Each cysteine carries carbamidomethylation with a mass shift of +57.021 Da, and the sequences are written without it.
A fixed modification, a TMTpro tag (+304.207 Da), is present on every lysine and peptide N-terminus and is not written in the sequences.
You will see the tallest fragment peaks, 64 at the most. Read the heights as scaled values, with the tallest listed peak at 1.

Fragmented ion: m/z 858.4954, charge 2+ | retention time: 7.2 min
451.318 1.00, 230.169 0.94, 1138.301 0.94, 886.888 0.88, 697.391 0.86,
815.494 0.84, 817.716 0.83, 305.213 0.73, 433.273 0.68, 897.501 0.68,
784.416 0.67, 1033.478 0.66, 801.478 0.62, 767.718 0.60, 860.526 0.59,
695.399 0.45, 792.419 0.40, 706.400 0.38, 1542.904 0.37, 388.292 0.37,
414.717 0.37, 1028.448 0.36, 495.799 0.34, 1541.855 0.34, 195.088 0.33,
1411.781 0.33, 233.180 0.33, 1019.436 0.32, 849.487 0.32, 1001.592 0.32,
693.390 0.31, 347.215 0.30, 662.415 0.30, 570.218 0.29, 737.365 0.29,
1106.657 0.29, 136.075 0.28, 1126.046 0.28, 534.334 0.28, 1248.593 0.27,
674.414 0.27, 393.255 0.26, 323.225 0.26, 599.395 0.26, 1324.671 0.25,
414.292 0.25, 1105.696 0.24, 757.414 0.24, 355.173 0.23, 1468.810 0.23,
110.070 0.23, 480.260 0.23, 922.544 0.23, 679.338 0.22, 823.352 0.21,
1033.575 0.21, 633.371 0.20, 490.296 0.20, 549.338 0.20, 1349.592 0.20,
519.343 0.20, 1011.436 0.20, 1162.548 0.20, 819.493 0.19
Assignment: QTATILSMDK
Reliability: confident
Modified residues: only the fixed ones; Elemental formula: C62[13C]14H132N14[15N]4O23S; Precursor mass error: -1.3 ppm; Intensity explained: 26%; Bond coverage: 6 of 9; Species: Homo sapiens; Observed mass: 1714.976 Da; Order taken from the database: T2-T4, M8-D9
Peak annotations:
| m/z | ion |
|---|---|
| 451.32 | y1+ |
| 697.39 | y3+ |
| 305.21 | cleaved tag |
| 433.27 | b1+ |
| 897.50 | y5+ |
| 784.42 | y4+ |
| 801.48 | b5-H2O+ |
| 706.40 | b4+ |
| 849.49 | parent-H2O++ |
| 1001.59 | b7-H2O+ |
| 819.49 | b5+ |

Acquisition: Sample species: Homo sapiens. Peptides were produced with trypsin as the protease. Spectra were acquired by HCD fragmentation; the instrument was Orbitrap Astral.